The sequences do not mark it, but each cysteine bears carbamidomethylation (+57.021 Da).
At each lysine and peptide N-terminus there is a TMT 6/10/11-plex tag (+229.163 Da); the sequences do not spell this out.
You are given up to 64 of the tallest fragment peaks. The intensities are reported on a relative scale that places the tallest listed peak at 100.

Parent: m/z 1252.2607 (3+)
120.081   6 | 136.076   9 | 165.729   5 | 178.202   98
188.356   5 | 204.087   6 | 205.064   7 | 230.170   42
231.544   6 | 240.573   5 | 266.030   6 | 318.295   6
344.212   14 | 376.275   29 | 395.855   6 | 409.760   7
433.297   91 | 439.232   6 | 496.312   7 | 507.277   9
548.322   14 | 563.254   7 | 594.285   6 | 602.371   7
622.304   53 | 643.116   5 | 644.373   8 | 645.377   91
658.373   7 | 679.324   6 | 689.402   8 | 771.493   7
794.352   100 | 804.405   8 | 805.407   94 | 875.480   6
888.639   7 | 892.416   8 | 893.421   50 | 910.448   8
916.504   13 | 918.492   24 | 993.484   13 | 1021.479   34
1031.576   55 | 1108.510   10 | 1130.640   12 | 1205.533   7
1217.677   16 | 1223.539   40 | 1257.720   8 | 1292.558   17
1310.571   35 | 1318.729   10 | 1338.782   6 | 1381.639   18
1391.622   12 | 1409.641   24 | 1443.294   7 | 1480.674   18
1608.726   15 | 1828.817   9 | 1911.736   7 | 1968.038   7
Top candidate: NYDGDVQSDSVAQGYGSLGM(ox)M(ox)TSVLICPDGK
How sure: confident
Not ruled out: none
PTMs: oxidation on M20 and oxidation on M21
Formula: C152[13C]8H254N38[15N]2O57S3
Theoretical neutral mass: 3753.7578 Da
Precursor error: +0.7 ppm
Explained intensity: 76%
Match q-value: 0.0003
From protein: Isocitrate dehydrogenase [NADP] cytoplasmic (Idh1, O88844)
Protein's organism: Mus musculus
Precursor neutral mass: 3753.760 Da
Fragment ions: 136.076: imm Y, 205.064: int(GM(ox)), 230.170: tag ion, 344.212: b1, 376.275: y1, 433.297: y2, 507.277: b2, 548.322: y3, 622.304: b3, 645.377: y4, 679.324: b4, 794.352: b5, 805.407: y5, 893.421: b6, 918.492: y6, 993.484: a7, 1021.479: b7, 1031.576: y7, 1108.510: b8, 1130.640: y8, 1205.533: b9-H2O, 1217.677: y9, 1223.539: b9, 1292.558: b10-H2O, 1310.571: b10, 1318.729: y10, 1381.639: a11, 1391.622: b11-H2O, 1409.641: b11, 1480.674: b12, 1608.726: b13, 1828.817: b15

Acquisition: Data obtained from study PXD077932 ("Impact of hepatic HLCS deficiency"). Species of origin: Mus musculus. Recorded for this sample: run type: fraction series; material: liver; genotype: Hlcs floxed; time: 24 h fasted; tmt mix: eGFP-injected control and iCre-injected Hlcs liver knockout; fraction: 14. Protein digestion was performed with trypsin. Peptides were fragmented with HCD and the spectra were recorded on Orbitrap Fusion Lumos.